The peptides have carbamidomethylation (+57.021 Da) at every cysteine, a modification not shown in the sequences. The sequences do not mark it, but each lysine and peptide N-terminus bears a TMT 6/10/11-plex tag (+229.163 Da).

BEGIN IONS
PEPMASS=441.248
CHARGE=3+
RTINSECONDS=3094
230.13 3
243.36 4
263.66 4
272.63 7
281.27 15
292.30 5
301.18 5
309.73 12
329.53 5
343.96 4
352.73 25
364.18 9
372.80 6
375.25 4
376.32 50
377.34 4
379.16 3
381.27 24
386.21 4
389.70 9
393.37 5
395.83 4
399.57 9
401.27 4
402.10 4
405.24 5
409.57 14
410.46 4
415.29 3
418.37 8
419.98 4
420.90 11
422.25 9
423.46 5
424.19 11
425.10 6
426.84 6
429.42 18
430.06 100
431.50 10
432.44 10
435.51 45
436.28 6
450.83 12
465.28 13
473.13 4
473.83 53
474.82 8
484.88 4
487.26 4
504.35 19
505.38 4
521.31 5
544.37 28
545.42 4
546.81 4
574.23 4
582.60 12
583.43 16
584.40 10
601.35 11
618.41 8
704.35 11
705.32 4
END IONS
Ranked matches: {"VSQCNQK": "80%"}
Peak identities: 473.83 b(6)²⁺, 376.32 y(1), 435.51 parent-H2O³⁺, 544.37 b(3), 352.73 b(4)²⁺, 504.35 y(2), 309.73 y(3)²⁺, 601.35 y(3)-NH3, 704.35 b(4), 389.70 y(4)²⁺, 618.41 y(3), 705.32 b(4) isotope, 545.42 b(3) isotope, 505.38 y(2) isotope, 377.34 y(1) isotope

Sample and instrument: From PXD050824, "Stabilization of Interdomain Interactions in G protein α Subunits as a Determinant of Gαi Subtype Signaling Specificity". Sample from Homo sapiens. Digestion protease: trypsin. Fragmentation by CID; spectra measured on Orbitrap Fusion. Fragment masses are of low resolution, good to about 0.5 m/z.